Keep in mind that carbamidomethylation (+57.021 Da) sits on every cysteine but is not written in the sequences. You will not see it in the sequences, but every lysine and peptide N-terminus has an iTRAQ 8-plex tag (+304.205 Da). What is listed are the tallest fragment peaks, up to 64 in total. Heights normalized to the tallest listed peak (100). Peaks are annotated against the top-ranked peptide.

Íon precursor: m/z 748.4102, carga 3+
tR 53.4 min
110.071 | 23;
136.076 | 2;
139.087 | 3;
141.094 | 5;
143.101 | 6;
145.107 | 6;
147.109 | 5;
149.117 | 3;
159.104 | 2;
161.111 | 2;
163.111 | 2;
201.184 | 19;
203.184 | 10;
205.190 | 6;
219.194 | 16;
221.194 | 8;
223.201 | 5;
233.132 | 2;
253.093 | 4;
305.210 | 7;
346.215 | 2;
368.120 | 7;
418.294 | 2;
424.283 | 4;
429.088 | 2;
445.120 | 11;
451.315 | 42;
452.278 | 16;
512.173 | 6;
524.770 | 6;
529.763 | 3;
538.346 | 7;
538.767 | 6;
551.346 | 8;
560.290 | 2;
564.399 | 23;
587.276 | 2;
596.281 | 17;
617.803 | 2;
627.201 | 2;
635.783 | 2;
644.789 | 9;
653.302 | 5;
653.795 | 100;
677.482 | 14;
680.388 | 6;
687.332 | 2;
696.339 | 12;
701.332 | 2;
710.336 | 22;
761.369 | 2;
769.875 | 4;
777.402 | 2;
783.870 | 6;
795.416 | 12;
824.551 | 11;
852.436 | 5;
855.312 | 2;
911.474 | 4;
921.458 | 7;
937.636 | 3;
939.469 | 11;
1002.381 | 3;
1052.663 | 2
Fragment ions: y1 +K 451.315, y2 +I 564.399, y3 +L 677.482, y4 +F 824.551, y5 +L 937.636, y6 +D 1052.663, b1 +F 452.278, b2 +V 551.346, b3 +E 680.388, b4 +D 795.416, b5 +G 852.436, b6 +S 939.469, b7(2+) +H 538.767, b8(2+) +D 596.281, b9(2+) +D 653.795, b10(2+) +L 710.336, b11(2+) +F 783.870, b4-H2O 777.402, b6-H2O 921.458, b7-H2O(2+) 529.763, b8-H2O(2+) 587.276, b9-H2O(2+) 644.789, b10-H2O(2+) 701.332, a1 424.283, a6 911.474, int(HD) 253.093, int(HDD) 368.120, imm. H 110.071, cleaved tag 305.210
Proposed sequence: FVEDGSHDDLFLIK, 99%
Elemental formula: C89[13C]14H159N23[15N]2O30
Monoisotopic mass: 2242.2095 Da
Bonds covered: 13 of 13
Order taken from the database: none

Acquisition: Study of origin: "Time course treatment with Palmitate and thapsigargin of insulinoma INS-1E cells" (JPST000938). Source species: Rattus rattus. Sample details: material: INS-1E insulinoma cells; strain: INS-1E. Proteolysis was carried out with trypsin. Fragment spectra were generated by HCD and measured on LTQ Orbitrap Velos.